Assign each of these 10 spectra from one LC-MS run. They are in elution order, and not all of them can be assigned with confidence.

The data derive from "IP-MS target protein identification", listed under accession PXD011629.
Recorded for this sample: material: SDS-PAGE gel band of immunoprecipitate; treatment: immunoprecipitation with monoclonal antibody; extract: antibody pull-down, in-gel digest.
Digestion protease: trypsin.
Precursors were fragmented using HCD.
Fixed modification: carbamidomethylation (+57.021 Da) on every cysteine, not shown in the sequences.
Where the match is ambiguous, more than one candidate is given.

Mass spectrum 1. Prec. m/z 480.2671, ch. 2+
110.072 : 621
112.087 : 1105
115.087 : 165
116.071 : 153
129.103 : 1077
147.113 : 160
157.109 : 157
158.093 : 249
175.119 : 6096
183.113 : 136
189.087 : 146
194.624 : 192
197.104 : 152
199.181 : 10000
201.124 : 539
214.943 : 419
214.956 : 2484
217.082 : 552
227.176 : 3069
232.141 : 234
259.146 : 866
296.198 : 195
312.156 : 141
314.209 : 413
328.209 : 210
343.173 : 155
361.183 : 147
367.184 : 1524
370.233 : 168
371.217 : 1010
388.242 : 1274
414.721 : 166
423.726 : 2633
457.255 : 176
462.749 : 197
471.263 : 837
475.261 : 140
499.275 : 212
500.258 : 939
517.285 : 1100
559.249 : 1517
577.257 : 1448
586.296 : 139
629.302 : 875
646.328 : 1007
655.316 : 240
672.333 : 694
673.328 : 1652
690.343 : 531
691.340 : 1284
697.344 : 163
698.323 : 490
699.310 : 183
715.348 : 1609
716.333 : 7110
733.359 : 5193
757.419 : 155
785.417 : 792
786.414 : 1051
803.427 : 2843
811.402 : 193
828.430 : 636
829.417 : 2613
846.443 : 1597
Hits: {"ILSEEGRR": "99%"}
Explained peaks: 112.087 [immonium R-NH3], 157.109 [y1-H2O], 158.093 [y1-NH3], 175.119 [y1], 183.113 [int(LS-H2O)], 189.087 [int(SE-CO)], 199.181 [a2], 201.124 [int(LS)], 217.082 [int(SE)], 227.176 [b2], 259.146 [y4++], 296.198 [b3-H2O], 314.209 [b3], 343.173 [int(EGR)], 367.184 [y6++], 370.233 [y3-H2O], 371.217 [y3-NH3], 388.242 [y3], 414.721 [y7-H2O++], 423.726 [y7++], 471.263 [precursor-H2O++], 499.275 [y4-H2O], 500.258 [y4-NH3], 517.285 [y4], 646.328 [y5], 715.348 [y6-H2O], 716.333 [y6-NH3], 733.359 [y6], 757.419 [a7], 785.417 [b7], 828.430 [y7-H2O], 829.417 [y7-NH3], 846.443 [y7]

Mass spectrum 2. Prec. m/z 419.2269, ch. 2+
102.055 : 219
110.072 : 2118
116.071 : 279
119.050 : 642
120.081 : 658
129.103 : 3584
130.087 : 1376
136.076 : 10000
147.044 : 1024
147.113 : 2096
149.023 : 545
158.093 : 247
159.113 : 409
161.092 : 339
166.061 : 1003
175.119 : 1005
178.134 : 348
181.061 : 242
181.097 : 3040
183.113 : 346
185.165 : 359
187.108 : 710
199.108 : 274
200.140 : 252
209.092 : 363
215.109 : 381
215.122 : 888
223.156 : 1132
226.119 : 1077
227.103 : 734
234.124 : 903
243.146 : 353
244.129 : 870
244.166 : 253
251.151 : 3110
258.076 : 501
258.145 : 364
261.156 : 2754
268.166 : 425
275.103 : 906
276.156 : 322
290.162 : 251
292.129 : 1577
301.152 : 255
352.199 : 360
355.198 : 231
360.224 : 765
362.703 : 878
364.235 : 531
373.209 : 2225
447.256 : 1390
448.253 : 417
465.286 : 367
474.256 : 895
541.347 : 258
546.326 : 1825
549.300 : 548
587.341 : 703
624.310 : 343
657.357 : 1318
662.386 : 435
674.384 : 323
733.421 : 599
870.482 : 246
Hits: {"YQAQISK": "45%", "QYVKDGK": "20%"}
Explained peaks (top candidate): 129.103 [y1-H2O], 130.087 [y1-NH3], 136.076 [immonium Y], 147.113 [y1], 275.103 [b2-NH3], 292.129 [b2], 546.326 [y5], 657.357 [y6-NH3], 674.384 [y6]

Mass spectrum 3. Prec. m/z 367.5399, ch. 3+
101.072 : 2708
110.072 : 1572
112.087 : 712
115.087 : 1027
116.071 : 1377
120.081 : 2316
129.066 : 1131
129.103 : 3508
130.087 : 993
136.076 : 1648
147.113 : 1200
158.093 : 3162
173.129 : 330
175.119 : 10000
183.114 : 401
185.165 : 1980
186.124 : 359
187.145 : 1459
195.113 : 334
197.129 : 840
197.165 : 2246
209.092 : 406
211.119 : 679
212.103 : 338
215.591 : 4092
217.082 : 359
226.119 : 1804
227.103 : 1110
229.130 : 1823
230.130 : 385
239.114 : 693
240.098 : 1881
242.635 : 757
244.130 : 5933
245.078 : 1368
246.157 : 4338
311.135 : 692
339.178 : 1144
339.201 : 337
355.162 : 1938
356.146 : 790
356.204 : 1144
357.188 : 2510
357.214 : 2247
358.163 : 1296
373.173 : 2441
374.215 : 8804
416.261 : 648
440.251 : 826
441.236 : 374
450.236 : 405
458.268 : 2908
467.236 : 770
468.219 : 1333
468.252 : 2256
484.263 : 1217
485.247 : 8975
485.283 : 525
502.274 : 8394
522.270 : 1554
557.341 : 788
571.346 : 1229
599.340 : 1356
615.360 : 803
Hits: {"KDELLQQAR": "99%"}
Explained peaks: 101.072 [immonium Q], 112.087 [immonium R-NH3], 158.093 [y1-NH3], 175.119 [y1], 217.082 [int(DE-CO)], 226.119 [b2-H2O], 227.103 [b2-NH3], 229.130 [y2-NH3], 244.130 [b2], 245.078 [int(DE)], 246.157 [y2], 355.162 [b3-H2O], 356.146 [b3-NH3], 356.204 [y3-H2O], 357.188 [y3-NH3], 358.163 [int(DEL)], 373.173 [b3], 374.215 [y3], 484.263 [y4-H2O], 485.247 [y4-NH3], 502.274 [y4], 571.346 [a5], 599.340 [b5], 615.360 [y5]

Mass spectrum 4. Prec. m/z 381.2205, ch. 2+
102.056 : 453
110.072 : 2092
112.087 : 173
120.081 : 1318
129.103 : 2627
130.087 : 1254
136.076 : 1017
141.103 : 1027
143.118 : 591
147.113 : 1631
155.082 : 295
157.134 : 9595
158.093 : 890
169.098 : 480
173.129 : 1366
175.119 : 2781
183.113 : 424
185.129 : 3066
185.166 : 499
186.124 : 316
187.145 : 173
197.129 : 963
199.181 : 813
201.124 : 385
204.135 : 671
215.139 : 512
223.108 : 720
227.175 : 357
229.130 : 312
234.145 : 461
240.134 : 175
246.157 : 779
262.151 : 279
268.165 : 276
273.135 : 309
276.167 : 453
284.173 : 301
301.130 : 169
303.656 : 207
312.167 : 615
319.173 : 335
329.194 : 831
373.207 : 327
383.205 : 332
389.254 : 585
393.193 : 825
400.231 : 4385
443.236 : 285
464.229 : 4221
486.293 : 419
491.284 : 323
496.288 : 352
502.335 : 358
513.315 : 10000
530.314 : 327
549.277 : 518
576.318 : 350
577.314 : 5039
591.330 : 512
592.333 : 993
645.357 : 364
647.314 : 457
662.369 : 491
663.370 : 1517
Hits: {"ALLAM(ox)AR": "99%"}
Explained peaks: 112.087 [immonium R-NH3], 157.134 [a2], 158.093 [y1-NH3], 175.119 [y1], 185.129 [b2], 229.130 [y2-NH3], 246.157 [y2], 329.194 [y3-CH4SO], 393.193 [y3], 400.231 [y4-CH4SO], 464.229 [y4], 513.315 [y5-CH4SO], 577.314 [y5]

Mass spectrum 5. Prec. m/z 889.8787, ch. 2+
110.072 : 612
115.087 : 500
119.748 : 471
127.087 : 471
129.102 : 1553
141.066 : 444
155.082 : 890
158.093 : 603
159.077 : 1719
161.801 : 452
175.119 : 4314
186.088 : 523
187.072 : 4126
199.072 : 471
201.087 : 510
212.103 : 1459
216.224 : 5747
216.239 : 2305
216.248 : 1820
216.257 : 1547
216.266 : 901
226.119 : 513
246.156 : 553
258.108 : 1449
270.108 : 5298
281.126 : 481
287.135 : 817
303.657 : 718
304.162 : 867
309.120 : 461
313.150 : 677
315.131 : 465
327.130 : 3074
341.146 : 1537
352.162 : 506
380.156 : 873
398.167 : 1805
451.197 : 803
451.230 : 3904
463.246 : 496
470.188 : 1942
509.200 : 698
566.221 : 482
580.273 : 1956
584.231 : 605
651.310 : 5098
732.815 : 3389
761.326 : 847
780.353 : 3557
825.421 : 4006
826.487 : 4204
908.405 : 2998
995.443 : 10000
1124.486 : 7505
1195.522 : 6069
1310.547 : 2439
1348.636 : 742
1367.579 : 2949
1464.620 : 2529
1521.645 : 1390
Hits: {"GEAGPGDAESQEAEFER": "99%"}
Explained peaks: 127.087 [int(GP-CO)], 155.082 [int(GP)], 158.093 [y1-NH3], 159.077 [a2], 175.119 [y1], 187.072 [b2], 201.087 [int(EA)], 212.103 [int(GPG)], 226.119 [int(AGP)], 258.108 [b3], 270.108 [int(PGD)], 287.135 [y2-NH3], 304.162 [y2], 315.131 [b4], 327.130 [int(GPGD)], 341.146 [int(PGDA)], 451.197 [b6-H2O], 451.230 [y3], 470.188 [int(PGDAE)], 566.221 [b7-H2O], 580.273 [y4], 584.231 [b7], 651.310 [y5], 732.815 [y13++], 761.326 [y14++], 780.353 [y6], 908.405 [y7], 995.443 [y8], 1124.486 [y9], 1195.522 [y10], 1310.547 [y11], 1367.579 [y12], 1464.620 [y13], 1521.645 [y14]

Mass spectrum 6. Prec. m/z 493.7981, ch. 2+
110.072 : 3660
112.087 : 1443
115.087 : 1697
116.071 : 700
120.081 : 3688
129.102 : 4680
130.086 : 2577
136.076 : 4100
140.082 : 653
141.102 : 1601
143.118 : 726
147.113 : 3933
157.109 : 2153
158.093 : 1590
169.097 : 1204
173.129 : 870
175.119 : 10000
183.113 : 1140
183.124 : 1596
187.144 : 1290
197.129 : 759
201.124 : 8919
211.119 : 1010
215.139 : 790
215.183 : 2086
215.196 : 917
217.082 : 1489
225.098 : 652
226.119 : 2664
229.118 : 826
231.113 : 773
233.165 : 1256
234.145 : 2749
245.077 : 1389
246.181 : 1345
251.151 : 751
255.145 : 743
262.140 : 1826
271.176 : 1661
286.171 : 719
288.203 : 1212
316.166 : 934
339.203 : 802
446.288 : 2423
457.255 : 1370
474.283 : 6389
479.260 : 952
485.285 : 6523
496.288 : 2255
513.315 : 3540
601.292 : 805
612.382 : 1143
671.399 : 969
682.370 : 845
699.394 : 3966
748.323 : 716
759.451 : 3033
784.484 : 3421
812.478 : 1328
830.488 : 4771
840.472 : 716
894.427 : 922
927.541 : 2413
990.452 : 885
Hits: {"RAFVPQLR": "99%"}
Explained peaks: 112.087 [immonium R-NH3], 120.081 [immonium F], 157.109 [y1-H2O], 158.093 [y1-NH3], 175.119 [y1], 197.129 [int(VP)], 211.119 [b2-NH3], 226.119 [int(PQ)], 271.176 [y2-NH3], 286.171 [b5++], 288.203 [y2], 339.203 [int(PQL)], 446.288 [a4], 457.255 [b4-NH3], 474.283 [b4], 485.285 [precursor-NH3++], 496.288 [y4-NH3], 513.315 [y4], 612.382 [y5], 671.399 [a6], 682.370 [b6-NH3], 699.394 [b6], 759.451 [y6], 784.484 [a7], 812.478 [b7], 830.488 [y7]

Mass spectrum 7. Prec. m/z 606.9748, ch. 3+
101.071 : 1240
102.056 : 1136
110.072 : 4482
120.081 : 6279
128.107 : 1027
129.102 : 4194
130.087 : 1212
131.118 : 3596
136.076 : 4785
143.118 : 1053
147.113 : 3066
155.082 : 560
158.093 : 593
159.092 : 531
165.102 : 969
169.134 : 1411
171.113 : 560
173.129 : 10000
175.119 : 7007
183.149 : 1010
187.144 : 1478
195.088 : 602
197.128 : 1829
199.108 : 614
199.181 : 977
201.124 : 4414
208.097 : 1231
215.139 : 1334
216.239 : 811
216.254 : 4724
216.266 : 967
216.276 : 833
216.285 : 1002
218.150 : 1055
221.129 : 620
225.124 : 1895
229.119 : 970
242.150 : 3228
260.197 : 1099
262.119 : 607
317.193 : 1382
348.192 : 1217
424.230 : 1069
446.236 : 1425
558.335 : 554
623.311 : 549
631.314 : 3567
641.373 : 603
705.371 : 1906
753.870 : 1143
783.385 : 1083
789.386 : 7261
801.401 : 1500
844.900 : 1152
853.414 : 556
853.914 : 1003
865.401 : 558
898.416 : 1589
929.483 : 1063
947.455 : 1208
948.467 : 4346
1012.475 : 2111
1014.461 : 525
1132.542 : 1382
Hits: {"LQANFTIREDANPSSR": "90%"}
Explained peaks: 101.071 [immonium Q], 102.056 [immonium E], 120.081 [immonium F], 158.093 [y1-NH3], 175.119 [y1], 225.124 [b2-NH3], 242.150 [b2], 446.236 [y4], 623.311 [y11++], 631.314 [y6], 753.870 [y13++], 789.386 [y14++], 844.900 [y15-NH3++], 853.414 [y15++], 853.914 [y15++ isotope], 1014.461 [y9-NH3]

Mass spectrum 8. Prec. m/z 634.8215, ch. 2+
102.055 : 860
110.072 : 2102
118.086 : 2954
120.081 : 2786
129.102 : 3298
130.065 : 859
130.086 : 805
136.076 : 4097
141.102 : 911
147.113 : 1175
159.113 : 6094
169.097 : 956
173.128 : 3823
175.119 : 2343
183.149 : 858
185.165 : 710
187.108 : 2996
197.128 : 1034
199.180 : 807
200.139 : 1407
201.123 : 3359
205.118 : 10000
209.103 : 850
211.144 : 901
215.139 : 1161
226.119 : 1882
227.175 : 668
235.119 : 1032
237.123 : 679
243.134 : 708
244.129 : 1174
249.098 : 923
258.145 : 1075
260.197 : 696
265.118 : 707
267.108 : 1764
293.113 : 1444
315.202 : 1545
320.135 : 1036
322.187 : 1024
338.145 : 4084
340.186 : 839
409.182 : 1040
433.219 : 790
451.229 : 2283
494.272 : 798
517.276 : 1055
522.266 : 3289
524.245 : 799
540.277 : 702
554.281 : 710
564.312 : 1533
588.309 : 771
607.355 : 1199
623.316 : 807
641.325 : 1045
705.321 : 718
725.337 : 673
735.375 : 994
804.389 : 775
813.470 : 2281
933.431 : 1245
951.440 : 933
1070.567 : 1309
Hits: {"VSGVGGTTYEISV": "90%"}
Explained peaks: 102.055 [immonium E], 118.086 [y1], 136.076 [immonium Y], 159.113 [a2], 169.097 [b2-H2O], 187.108 [b2], 205.118 [y2], 226.119 [b3-H2O], 244.129 [b3], 540.277 [b7-H2O], 641.325 [b8-H2O], 804.389 [b9-H2O], 933.431 [b10-H2O], 951.440 [b10]

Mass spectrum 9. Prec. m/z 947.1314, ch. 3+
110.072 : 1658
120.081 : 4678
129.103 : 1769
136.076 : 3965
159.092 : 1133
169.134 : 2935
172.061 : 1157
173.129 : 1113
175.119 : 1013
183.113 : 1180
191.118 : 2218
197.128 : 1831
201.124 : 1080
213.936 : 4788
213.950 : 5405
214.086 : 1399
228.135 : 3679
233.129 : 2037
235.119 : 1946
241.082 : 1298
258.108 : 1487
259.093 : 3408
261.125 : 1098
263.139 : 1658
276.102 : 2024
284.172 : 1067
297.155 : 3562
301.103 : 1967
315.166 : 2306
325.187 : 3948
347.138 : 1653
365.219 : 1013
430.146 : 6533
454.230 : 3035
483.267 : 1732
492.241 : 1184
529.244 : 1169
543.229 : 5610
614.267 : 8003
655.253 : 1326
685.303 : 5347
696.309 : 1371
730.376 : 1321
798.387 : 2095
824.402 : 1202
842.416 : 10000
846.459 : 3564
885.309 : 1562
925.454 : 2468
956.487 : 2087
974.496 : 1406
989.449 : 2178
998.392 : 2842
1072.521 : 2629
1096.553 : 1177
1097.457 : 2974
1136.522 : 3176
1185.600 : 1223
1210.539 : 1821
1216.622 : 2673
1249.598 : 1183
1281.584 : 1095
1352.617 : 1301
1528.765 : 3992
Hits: {"LNSIM(ox)QASLPVQEYLFM(ox)PFDQAHK": "90%"}
Explained peaks: 110.072 [immonium H], 120.081 [immonium F], 129.103 [y1-H2O], 136.076 [immonium Y], 228.135 [b2], 284.172 [y2], 297.155 [b3-H2O], 315.166 [b3], 325.187 [int(PVQ)], 347.138 [int(M(ox)QA)], 454.230 [int(PVQE)], 483.267 [y4], 696.309 [int(PFDQAH)], 730.376 [int(PVQEYL)], 824.402 [y7-H2O], 842.416 [y7], 925.454 [y8-CH4SO], 956.487 [b9-H2O], 974.496 [b9], 989.449 [y8], 1072.521 [y9-CH4SO], 1136.522 [y9], 1185.600 [y10-CH4SO], 1249.598 [y10]

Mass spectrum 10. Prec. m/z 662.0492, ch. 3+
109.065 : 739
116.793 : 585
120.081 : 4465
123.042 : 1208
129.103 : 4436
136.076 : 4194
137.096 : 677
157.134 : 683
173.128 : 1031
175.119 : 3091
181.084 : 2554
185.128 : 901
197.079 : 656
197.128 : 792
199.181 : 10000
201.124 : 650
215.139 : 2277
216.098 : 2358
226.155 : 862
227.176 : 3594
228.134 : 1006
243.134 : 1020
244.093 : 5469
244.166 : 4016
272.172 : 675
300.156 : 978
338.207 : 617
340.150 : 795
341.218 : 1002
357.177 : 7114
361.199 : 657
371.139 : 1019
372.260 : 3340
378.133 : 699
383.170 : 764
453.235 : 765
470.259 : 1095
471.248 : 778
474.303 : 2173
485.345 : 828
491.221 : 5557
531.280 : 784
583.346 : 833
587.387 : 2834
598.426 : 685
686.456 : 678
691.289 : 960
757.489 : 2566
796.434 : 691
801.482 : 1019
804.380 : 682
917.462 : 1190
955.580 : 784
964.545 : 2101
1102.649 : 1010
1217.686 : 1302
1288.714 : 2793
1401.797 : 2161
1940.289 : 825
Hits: {"LLNEIIADFDELLLKPK": "99%"}
Explained peaks: 120.081 [immonium F], 129.103 [y1-H2O], 199.181 [a2], 226.155 [y2-H2O], 227.176 [b2], 244.166 [y2], 300.156 [int(IAD)], 341.218 [b3], 357.177 [int(LNE)], 372.260 [y3], 453.235 [b4-NH3], 470.259 [b4], 471.248 [int(DELL)], 485.345 [y4], 583.346 [b5], 598.426 [y5], 955.580 [y8], 1102.649 [y9], 1217.686 [y10], 1288.714 [y11], 1401.797 [y12]